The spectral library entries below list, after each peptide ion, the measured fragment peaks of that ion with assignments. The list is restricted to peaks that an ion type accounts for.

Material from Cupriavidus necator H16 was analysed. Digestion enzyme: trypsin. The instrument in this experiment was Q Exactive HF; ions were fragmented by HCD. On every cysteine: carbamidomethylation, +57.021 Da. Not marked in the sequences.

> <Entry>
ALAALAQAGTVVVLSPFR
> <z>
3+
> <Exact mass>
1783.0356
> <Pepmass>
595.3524
# peak_mz	norm. int.	ion
129.066	6	int AG
157.134	52	a2
171.149	16	int VV-CO
175.119	19	y1
185.128	53	b2
185.165	7	int VL-CO
199.144	13	int VV
200.103	16	int AQ
201.124	7	int TV
213.160	8	int VL
256.166	41	b3
299.208	6	a4
313.188	12	int LAQ
327.203	34	b4
384.223	7	int ALAQ
402.214	10	y3-NH3
419.240	31	y3
440.286	12	b5
506.272	90	y4
511.325	7	b6
619.356	100	y5
639.383	9	b7
710.422	11	b8
718.425	87	y6
817.494	61	y7
850.481	14	b10-H2O
868.489	10	b10
916.564	14	y8
949.545	13	b11-H2O
1017.606	6	y9
1074.628	16	y10
1127.650	10	y11-H2O
1145.671	10	y11
END
Conf.: 99%

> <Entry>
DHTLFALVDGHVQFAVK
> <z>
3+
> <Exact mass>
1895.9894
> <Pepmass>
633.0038
# peak_mz	norm. int.	ion
147.113	31	y1
225.098	15	a2
246.181	11	y2
253.093	100	b2
332.197	10	int LFA
336.130	15	b3-H2O
354.141	23	b3
414.739	8	y7++
443.251	9	y8++
449.215	7	b4-H2O
467.225	8	b4
500.763	7	y9++
592.346	14	y5
603.800	7	b11++
606.841	7	y11++
614.294	10	b5
627.000	15	precursor-H2O+++
667.318	8	b6-H2O
685.330	25	b6
691.415	21	y6
715.895	12	y13++
772.439	8	y14++
780.406	8	b7-H2O
798.413	10	b7
822.957	8	y15++
823.462	12	y15++ M+1
828.471	7	y7
885.497	13	y8
1000.522	30	y9
1099.590	16	y10
1212.667	8	y11
END
Conf.: 99%

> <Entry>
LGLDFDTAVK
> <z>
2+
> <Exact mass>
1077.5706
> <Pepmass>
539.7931
# peak_mz	norm. int.	ion
84.081	2	Imm-K-NH3
86.097	100	Imm-L/I
120.081	7	Imm-F
129.102	3	y1-H2O
130.087	3	y1-NH3
143.118	9	a2
147.113	6	y1
171.113	16	b2
201.124	2	int LD-CO
229.119	3	int LD
246.181	3	y2
263.103	1	int DF
270.109	1	int DTA-H2O
284.197	2	b3
286.140	3	int GLD
288.120	1	int DTA
317.219	3	y3
399.225	2	b4
418.266	6	y4
435.188	1	int FDTA
533.294	4	y5
680.362	13	y6
777.382	1	y7-H2O
795.389	24	y7
908.473	8	y8
965.495	20	y9
END
Conf.: 99%

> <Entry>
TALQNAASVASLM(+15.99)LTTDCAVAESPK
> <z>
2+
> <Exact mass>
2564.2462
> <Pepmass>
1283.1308
# peak_mz	norm. int.	ion
242.150	15	int LQ
243.109	9	int QN
244.166	24	y2
257.124	6	int NAA
286.176	10	b3
314.146	11	int QNA
331.198	36	y3
356.193	7	int LQN
385.183	7	int QNAA
414.235	10	b4
427.230	8	int ALQN
460.240	12	y4
511.250	13	b5-NH3
528.278	9	b5
531.277	47	y5
581.305	12	b6-H2O
582.286	19	b6-NH3
599.315	26	b6
630.347	14	y6
652.343	12	b7-H2O
653.322	17	b7-NH3
670.352	20	b7
701.382	9	y7
739.374	14	b8-H2O
740.362	8	b8-NH3
757.384	10	b8
838.442	21	b9-H2O
856.454	12	b9
861.414	31	y8
909.478	9	b10-H2O
927.492	11	b10
976.441	18	y9
1077.488	31	y10
1178.536	46	y11
1274.637	6	b13
1291.621	37	y12
1374.658	21	y13-CH4SO
1438.656	47	y13
1487.739	12	y14-CH4SO
1551.741	25	y14
1574.775	29	y15-CH4SO
1638.773	68	y15
1645.812	44	y16-CH4SO
1691.800	8	y16-H2O
1709.811	100	y16
1744.883	11	y17-CH4SO
1808.879	27	y17
1831.915	18	y18-CH4SO
1895.912	50	y18
1902.950	14	y19-CH4SO
1966.948	32	y19
2037.990	11	y20
2152.032	8	y21
END
Conf.: 99%

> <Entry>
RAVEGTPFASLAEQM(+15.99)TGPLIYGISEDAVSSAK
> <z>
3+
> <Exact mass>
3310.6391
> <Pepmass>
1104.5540
# peak_mz	norm. int.	ion
268.165	5	int GPL
305.181	6	y3
316.165	3	int PFA
324.228	4	int PLI
327.214	6	b3
387.187	5	int VEGT
392.213	22	y4
456.256	7	b4
491.282	6	y5
499.756	6	b10-H2O++
556.298	6	b11-H2O++
562.319	9	y6
600.821	5	b12++
614.325	33	b6
677.347	8	y7
775.409	8	y15++
793.885	5	b15-H2O++
802.890	8	b15++
806.389	8	y8
844.412	4	b16-H2O++
858.446	12	b8
872.919	4	b17-H2O++
881.925	4	b17++
893.421	38	y9
929.483	23	b9
977.989	5	b19-H2O++
986.993	5	b19++
998.504	7	b10-H2O
1006.504	11	y10
1016.516	17	b10
1043.536	4	b20++
1045.519	4	y11-H2O
1063.527	66	y11
1101.605	5	a11
1129.600	25	b11
1172.643	4	a12
1200.637	25	b12
1208.577	4	y12-H2O
1226.590	100	y12
1301.682	3	a13
1329.680	27	b13
1339.674	28	y13
1452.762	3	y14
1457.738	18	b14
1549.811	30	y15
1604.774	11	b15
1606.828	25	y16
1698.844	4	b17-CH4SO
1705.822	10	b16
1707.873	19	y17
1762.844	15	b17
1854.917	5	y18
END
Conf.: 99%

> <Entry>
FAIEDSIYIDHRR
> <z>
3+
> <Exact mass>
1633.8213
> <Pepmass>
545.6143
# peak_mz	norm. int.	ion
120.081	100	Imm-F
136.076	3	Imm-Y
157.134	8	int AI-CO
175.119	14	y1
185.128	3	int AI
191.118	37	a2
219.113	29	b2
234.643	9	y3++
243.134	4	int IE
430.232	4	y6++
445.194	3	int IEDS
468.279	23	y3
505.262	4	int IYID
521.284	5	y8-H2O++
530.288	24	y8++
578.796	4	y9-H2O++
579.296	4	y9-H2O++ M+1
587.802	23	y9++
643.318	17	y10-H2O++
652.323	42	y10++
679.364	2	y5-NH3
699.860	16	y11-H2O++
708.865	58	y11++
735.379	10	y12-H2O++
744.384	31	y12++
842.427	3	y6-NH3
END
Conf.: 99%